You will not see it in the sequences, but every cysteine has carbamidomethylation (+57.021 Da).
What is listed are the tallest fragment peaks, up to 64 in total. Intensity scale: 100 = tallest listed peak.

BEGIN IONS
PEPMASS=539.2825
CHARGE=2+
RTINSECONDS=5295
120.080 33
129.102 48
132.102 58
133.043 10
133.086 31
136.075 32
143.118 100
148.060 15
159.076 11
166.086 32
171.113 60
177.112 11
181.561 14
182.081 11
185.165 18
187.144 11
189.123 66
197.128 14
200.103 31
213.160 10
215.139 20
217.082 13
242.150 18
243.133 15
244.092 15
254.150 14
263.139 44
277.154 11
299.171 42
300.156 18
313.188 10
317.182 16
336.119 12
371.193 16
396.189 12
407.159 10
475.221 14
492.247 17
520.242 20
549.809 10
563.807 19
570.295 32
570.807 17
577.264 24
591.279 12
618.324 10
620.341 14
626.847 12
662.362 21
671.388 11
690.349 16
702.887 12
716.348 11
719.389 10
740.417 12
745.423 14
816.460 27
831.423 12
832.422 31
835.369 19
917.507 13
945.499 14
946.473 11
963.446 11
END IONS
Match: GLAGDYLAQGL
Conf.: very high, 99%
Modified residues: none; Calculated monoisotopic mass: 1076.5502 Da; Precursor error: +0.2 ppm; Share of listed intensity explained: 40%; Bonds covered: 8 of 10; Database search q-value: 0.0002; Protein's organism: Homo sapiens; Order not shown by the fragments: G1-L2, D5-Y6
Peak labels: y1 at 132.102, immonium Y at 136.075, a2 at 143.118, b2 at 171.113, y2 at 189.123, b3 at 242.150, int. AGD at 244.092, b4 at 299.171, y3-NH3 at 300.156, int. LAQ at 313.188, y3 at 317.182, int. GDY at 336.119, y4-NH3 at 371.193, b5-H2O at 396.189, int. AGDY at 407.159, b6 at 577.264, b7 at 690.349, b10 at 946.473

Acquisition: The sample under study is from Homo sapiens. Peptides were produced with chymotrypsin as the protease. Fragmentation was carried out by HCD, with Orbitrap Eclipse as the instrument.